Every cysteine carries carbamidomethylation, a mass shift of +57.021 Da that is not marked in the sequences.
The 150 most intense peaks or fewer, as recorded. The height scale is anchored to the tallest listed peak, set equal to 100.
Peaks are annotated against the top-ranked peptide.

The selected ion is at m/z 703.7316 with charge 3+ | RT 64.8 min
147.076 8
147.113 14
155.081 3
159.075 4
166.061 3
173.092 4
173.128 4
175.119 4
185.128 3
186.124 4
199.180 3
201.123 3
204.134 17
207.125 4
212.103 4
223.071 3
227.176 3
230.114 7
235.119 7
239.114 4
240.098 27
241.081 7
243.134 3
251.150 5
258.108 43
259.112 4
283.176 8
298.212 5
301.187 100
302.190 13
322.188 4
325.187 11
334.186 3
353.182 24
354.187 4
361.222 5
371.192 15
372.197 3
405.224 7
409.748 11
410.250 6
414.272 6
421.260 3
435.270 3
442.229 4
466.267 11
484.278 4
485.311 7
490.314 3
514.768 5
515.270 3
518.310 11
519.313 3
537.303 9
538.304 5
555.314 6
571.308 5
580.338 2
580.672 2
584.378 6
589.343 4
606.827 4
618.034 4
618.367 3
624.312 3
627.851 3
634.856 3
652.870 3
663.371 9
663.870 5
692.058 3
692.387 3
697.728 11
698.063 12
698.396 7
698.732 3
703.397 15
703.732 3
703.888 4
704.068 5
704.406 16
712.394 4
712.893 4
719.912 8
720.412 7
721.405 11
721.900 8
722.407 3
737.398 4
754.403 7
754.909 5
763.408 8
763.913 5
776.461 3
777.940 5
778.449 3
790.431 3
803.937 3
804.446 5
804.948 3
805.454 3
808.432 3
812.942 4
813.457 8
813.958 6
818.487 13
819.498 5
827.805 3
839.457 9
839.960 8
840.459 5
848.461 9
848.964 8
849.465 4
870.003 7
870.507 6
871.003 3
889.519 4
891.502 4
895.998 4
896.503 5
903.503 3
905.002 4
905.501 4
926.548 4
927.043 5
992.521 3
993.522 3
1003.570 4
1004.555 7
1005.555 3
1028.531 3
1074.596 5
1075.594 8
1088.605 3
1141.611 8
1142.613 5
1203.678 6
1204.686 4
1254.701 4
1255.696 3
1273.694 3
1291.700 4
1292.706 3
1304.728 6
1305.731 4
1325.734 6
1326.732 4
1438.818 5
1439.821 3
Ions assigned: {"147.113": "y1", "155.081": "PG internal", "173.128": "SL-CO internal", "185.128": "LA internal", "186.124": "y2-H2O", "199.180": "IL-CO internal", "201.123": "SL internal", "204.134": "y2", "207.125": "PH-CO internal", "227.176": "IL internal", "230.114": "a2", "235.119": "PH internal", "239.114": "HT internal", "240.098": "b2-H2O", "241.081": "b2-NH3", "251.150": "LH internal", "258.108": "b2", "259.112": "b2 13C", "283.176": "y3-H2O", "298.212": "ILA internal", "301.187": "y3", "302.190": "y3 13C", "322.188": "ALH internal", "334.186": "PHV internal", "353.182": "b3-H2O", "354.187": "b3-H2O 13C", "361.222": "y7(2+)", "371.192": "b3", "372.197": "b3 13C", "405.224": "APHV internal", "409.748": "y8(2+)", "410.250": "y8(2+) 13C", "414.272": "y4", "435.270": "LALH internal", "466.267": "b4-H2O", "484.278": "b4", "485.311": "y5", "518.310": "PHVAI internal", "519.313": "PHVAI internal 13C", "537.303": "b5-H2O", "538.304": "b5-H2O 13C", "555.314": "b5", "580.338": "y17(3+)", "580.672": "y17(3+) 13C", "584.378": "y6", "618.034": "y18(3+)", "618.367": "y18(3+) 13C", "652.870": "y13(2+)", "697.728": "prec-H2O(3+)", "698.063": "prec-H2O(3+) 13C", "698.396": "prec-H2O(3+) 13C2", "698.732": "prec-H2O(3+) 13C3", "703.732": "prec(3+)", "704.068": "prec(3+) 13C", "712.394": "y14-H2O(2+)", "712.893": "y14-NH3(2+)", "721.405": "y14(2+)", "754.403": "b14-H2O(2+)", "754.909": "b14-H2O(2+) 13C", "763.408": "b14(2+)", "763.913": "b14(2+) 13C", "777.940": "y15(2+)", "803.937": "b15-H2O(2+)", "812.942": "b15(2+)", "813.457": "y16(2+)", "813.958": "y16(2+) 13C", "818.487": "y8", "819.498": "y8 13C", "839.457": "b16-H2O(2+)", "839.960": "b16-H2O(2+) 13C", "840.459": "b16-H2O(2+) 13C2", "848.461": "b16(2+)", "848.964": "b16(2+) 13C", "849.465": "b16(2+) 13C2", "870.003": "y17(2+)", "870.507": "y17(2+) 13C", "871.003": "y17(2+) 13C2", "889.519": "y9", "895.998": "b17-H2O(2+)", "896.503": "b17-H2O(2+) 13C", "905.002": "b17(2+)", "905.501": "b17(2+) 13C", "926.548": "y18(2+)", "927.043": "y18(2+) 13C", "1003.570": "y10", "1088.605": "b10-H2O", "1203.678": "y12", "1204.686": "y12 13C", "1273.694": "b12-H2O", "1291.700": "b12", "1292.706": "b12 13C", "1304.728": "y13", "1305.731": "y13 13C"}
First choice: EQILALHTSLNAPHVAIPGK (near certain)
Molecular formula: C95H157N27O27
Calculated monoisotopic mass: 2108.1742 Da
Precursor error: -0.6 ppm
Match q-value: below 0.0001
From protein: Social motility and stimulation tgl protein (MXAN_3083, Q1D7T7)
Protein positions: 16-35
Organism: Myxococcus xanthus
Precursor neutral mass: 2108.173 Da
Order not fixed by the main ion series: E1-Q2, S9-L10

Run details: Sample origin: Myxococcus xanthus DK 1622. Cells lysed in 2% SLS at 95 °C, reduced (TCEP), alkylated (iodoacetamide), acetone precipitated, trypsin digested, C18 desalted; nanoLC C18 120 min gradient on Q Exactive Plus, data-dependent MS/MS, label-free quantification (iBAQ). Conditions of this sample: strain: DK1622 derivative. The protease used was trypsin.